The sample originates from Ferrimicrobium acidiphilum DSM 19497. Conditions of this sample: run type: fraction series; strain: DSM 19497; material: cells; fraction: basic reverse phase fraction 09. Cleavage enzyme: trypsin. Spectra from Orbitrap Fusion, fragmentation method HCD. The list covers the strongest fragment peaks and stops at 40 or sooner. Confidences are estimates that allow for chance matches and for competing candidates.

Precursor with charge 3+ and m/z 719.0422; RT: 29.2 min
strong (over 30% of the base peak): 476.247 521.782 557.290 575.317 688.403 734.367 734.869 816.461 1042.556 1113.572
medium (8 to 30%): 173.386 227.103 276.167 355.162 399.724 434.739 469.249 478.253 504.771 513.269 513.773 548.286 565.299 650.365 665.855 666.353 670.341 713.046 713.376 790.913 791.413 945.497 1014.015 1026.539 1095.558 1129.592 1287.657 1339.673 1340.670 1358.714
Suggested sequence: KAELAHFASASPEQIVAETR (99%)
Elemental formula: C94H151N27O31
Calculated mass: 2154.1069 Da
Cleavages seen: 12 of 19
From protein: Glutamine synthetase (glnA1, A0A0D8FVU3)
Residues: 430-449
Neutral mass: 2154.105 Da
Assigned peaks:
276.17	y2
476.25	y4
575.32	y5
688.40	y6
816.46	y7
945.50	y8
1042.56	y9
521.78	y9^2
1129.59	y10
565.30	y10^2
1287.66	y12
1014.02	y19^2
650.37	b6
434.74	b8^2
478.25	b9^2
1026.54	b10
513.77	b10^2
1113.57	b11
557.29	b11^2
1339.67	b13
670.34	b13^2
734.37	b14^2
790.91	b15^2
399.72	y7-H2O^2
513.27	y9-NH3^2
469.25	b9-H2O^2
504.77	b10-H2O^2
1095.56	b11-H2O
548.29	b11-H2O^2
713.05	p-H2O^3
713.38	p-NH3^3
227.10	int(PE)
355.16	int(PEQ)
734.87	b14^2 13C
791.41	b15^2 13C
1340.67	b13 13C